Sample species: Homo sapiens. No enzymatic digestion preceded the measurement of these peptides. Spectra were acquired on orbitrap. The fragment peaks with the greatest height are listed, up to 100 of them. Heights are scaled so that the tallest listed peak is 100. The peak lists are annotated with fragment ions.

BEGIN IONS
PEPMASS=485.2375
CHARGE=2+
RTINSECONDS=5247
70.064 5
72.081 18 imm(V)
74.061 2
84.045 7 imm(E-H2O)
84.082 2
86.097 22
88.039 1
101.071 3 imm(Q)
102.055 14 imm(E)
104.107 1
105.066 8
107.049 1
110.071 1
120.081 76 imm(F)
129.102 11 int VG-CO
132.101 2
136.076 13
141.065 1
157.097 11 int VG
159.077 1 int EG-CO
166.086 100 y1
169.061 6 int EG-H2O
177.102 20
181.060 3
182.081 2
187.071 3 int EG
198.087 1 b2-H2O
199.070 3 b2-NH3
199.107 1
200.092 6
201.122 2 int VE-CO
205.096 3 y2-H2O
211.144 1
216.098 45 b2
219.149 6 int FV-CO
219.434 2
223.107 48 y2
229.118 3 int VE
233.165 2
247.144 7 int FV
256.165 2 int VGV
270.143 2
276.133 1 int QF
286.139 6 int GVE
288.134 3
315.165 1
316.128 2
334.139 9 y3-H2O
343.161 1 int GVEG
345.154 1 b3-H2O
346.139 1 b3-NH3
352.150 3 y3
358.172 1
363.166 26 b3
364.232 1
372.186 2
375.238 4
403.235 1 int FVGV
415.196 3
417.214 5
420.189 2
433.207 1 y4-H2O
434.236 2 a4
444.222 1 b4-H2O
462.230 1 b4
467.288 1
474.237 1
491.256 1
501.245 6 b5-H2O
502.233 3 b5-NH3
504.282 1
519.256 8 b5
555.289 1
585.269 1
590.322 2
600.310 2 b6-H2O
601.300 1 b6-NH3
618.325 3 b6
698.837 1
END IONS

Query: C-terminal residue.
F = phenylalanine.

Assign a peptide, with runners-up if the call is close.
SQFVGVEGF
Match confidence: 99%

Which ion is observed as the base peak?
The ion observed at m/z 166.086 is y1. It represents the last residue (F), charge 1+.

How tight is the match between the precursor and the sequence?
m/z calculated: 485.2374. Resulting error: +0.1 ppm.

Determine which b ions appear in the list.
b2, b3, b4, b5 and b6.

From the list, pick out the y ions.
y1, y2 and y3.